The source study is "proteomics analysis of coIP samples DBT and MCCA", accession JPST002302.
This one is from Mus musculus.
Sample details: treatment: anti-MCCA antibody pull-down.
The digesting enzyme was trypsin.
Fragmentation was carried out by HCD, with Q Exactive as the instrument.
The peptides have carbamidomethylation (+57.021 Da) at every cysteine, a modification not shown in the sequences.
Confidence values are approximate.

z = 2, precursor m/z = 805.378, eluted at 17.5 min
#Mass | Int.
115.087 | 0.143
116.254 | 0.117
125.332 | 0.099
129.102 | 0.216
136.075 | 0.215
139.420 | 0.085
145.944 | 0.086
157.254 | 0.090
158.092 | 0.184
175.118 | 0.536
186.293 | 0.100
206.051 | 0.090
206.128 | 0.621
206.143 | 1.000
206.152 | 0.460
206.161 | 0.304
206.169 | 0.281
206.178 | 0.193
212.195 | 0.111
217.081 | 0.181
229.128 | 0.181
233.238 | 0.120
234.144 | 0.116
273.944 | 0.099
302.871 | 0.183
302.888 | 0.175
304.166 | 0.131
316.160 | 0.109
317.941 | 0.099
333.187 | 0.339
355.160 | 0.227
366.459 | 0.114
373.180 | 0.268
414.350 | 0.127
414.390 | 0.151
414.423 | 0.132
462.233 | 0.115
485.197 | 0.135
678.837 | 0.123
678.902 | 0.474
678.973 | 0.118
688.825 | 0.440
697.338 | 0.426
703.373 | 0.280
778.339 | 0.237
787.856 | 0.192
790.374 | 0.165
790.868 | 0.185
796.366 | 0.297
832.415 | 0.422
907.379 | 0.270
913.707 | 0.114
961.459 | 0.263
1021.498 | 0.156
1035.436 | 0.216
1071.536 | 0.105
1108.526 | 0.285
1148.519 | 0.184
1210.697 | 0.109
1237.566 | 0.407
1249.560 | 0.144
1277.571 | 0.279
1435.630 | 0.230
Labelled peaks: y(1) (175.118); y(3) (333.187); y(4) (462.233); y(6) (703.373); y(7) (832.415); y(8) (961.459); y(9) (1108.526); y(10) (1237.566); y(11)^2 (697.338); b(2) (217.081); b(3) (373.180); b(6) (778.339); b(7) (907.379); b(8) (1035.436); b(9) (1148.519); b(10) (1277.571); b(12) (1435.630); y(1)-NH3 (158.092); y(2)-NH3 (229.128); y(3)-NH3 (316.160); y(11)-NH3^2 (688.825); b(4)-NH3 (485.197); a(10) (1249.560); precursor-H2O^2 (796.366)
Proposed peptides:
1. SEREFQ[Deamidated]EQLESAR (secure)
Calculated mass: 1608.7380 Da | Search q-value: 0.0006 | Protein match: Methylcrotonoyl-CoA carboxylase subunit alpha, mitochondrial (Mccc1, Q99MR8) | Residues: 216-228 | Species: Mus musculus | Order not shown by the fragments: S1-E2, S11-A12